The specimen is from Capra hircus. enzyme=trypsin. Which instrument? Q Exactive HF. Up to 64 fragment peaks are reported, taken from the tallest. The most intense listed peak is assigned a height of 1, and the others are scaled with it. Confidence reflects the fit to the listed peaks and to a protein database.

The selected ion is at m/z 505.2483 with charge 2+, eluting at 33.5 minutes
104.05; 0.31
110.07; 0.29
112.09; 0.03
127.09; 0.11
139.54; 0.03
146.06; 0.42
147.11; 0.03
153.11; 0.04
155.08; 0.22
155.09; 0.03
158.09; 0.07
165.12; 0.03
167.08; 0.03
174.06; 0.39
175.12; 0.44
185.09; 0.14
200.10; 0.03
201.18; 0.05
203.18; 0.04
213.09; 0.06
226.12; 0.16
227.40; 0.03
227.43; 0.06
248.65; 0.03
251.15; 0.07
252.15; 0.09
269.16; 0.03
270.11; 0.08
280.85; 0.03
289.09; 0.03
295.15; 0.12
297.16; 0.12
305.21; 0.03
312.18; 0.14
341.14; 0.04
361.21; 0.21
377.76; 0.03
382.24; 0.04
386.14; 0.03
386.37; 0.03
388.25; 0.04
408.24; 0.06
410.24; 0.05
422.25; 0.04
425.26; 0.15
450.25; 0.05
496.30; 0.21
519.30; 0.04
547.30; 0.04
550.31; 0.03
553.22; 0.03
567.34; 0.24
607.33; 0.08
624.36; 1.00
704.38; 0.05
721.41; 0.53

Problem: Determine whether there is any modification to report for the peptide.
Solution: Yes. The peptide carries the following: acetylation on the N-terminus.

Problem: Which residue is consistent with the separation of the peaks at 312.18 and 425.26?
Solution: The residue mass of leucine or isoleucine (L/I) is 113.08, which matches the gap of 113.08.

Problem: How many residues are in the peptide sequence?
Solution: Number of residues: 9.

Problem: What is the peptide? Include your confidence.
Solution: [+42.0106]-MDPGAALHR
Reliability: 0.99
Other possibilities: none in contention

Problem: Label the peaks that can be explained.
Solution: 175.12 is y1, 312.18 is y2, 425.26 is y3, 496.30 is y4, 248.65 is y4^2, 567.34 is y5, 624.36 is y6, 721.41 is y7, 361.21 is y7^2, 174.06 is b1, 289.09 is b2, 386.14 is b3, 158.09 is y1-NH3, 295.15 is y2-NH3, 408.24 is y3-NH3, 550.31 is y5-NH3, 607.33 is y6-NH3, 704.38 is y7-NH3, 146.06 is a1, 127.09 is int(PG-CO), 155.08 is int(PG), 185.09 is int(DP-CO), 200.10 is int(GAA), 213.09 is int(DP), 226.12 is int(PGA), 251.15 is int(LH), 270.11 is int(DPG), 297.16 is int(PGAA), 341.14 is int(DPGA), 410.24 is int(PGAAL), 547.30 is int(PGAALH), 104.05 is imm M, 110.07 is imm H, 112.09 is imm R-NH3